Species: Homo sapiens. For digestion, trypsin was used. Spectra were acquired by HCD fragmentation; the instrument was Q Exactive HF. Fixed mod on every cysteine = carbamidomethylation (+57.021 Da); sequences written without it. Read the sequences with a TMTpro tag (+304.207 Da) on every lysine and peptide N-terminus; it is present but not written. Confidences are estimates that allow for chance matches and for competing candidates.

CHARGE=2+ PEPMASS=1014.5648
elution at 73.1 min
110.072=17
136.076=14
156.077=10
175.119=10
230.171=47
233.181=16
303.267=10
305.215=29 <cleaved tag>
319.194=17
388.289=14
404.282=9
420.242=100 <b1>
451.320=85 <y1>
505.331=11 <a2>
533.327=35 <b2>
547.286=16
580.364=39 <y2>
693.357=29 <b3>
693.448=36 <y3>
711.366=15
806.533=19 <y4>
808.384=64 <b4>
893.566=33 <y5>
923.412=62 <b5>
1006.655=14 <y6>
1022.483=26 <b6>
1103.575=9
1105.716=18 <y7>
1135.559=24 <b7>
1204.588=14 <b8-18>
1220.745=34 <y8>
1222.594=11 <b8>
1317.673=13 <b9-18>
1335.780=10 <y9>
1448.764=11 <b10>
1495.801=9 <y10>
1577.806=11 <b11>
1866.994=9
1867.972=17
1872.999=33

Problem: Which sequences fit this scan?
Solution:
1) DICN[+0.9840]DVLSLLEK - very strong

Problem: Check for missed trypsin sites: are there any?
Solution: It has none.

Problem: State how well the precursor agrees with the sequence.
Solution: The error is +2.2 ppm, given a calculated m/z of 1014.5626.

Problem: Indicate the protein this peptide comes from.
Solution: 14-3-3 protein zeta/delta (YWHAZ, P63104), residues 92 to 103.